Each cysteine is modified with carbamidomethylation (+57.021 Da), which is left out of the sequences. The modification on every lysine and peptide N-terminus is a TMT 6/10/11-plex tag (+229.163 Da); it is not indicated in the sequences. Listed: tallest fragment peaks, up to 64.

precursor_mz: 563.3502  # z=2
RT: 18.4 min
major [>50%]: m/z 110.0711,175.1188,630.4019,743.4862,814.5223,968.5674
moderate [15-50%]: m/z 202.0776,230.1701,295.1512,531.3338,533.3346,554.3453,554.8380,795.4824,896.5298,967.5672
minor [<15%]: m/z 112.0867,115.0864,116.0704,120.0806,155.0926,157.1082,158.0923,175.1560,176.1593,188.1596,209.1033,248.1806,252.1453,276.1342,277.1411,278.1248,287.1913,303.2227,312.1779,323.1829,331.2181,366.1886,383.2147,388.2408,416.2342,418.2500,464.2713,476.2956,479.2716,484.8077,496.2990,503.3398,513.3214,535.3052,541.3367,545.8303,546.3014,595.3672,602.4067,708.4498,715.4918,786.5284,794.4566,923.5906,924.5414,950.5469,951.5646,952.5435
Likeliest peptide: TSLVIAHR, secure, 99%
Molecular formula: C47[13C]4H89N14[15N]O13
Share of listed intensity explained: 64%
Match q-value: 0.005
Order taken from the database: none
What each peak is: y1 at 175.1188; b6 at 814.5223; b4 at 630.4019; immonium H at 110.0711; b5 at 743.4862; cleaved tag at 230.1701; precursor-NH3(2+) at 554.8380; b3 at 531.3338; y7 at 795.4824; precursor-H2O(2+) at 554.3453; y2-NH3 at 295.1512; b1 at 331.2181; b2 at 418.2500; y3-NH3 at 366.1886; y1-NH3 at 158.0923; AH internal at 209.1033; a1 at 303.2227; y4 at 496.2990; y5 at 595.3672; y6 at 708.4498; y2 at 312.1779; a3 at 503.3398; y3 at 383.2147; immonium R-NH3 at 112.0867; y1-H2O at 157.1082; a4 at 602.4067; y4-NH3 at 479.2716; a5 at 715.4918; a6 at 786.5284; b7(2+) at 476.2956; b3-H2O at 513.3214

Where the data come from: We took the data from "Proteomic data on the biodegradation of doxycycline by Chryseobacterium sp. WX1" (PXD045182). The origin of the sample is Chryseobacterium sp. P567. Sample details: strain: WX1; material: cells; time: 24 h; medium: doxycycline degradation medium. enzyme=trypsin. Instrument and fragmentation method: Orbitrap Exploris 480, HCD.